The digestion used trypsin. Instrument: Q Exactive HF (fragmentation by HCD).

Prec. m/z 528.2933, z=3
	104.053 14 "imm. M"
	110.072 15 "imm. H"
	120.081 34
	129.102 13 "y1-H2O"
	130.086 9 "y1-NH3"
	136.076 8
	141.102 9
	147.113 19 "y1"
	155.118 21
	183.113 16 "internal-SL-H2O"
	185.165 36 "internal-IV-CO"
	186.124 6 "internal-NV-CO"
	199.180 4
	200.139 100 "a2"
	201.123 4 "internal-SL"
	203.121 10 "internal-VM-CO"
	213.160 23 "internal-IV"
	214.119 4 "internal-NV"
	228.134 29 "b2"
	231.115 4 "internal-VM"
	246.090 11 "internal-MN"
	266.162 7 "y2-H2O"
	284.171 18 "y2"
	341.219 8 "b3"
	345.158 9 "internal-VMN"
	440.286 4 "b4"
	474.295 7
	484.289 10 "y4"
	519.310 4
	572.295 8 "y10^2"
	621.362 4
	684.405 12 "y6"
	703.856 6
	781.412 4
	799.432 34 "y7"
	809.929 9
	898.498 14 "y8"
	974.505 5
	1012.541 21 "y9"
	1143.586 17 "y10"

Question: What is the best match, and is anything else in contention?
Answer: NIIVMNVDSLSIHK, probability 0.99

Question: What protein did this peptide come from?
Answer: Intermembrane lipid transfer protein VPS13C (Vps13c, Q8BX70), residues 1643 to 1656.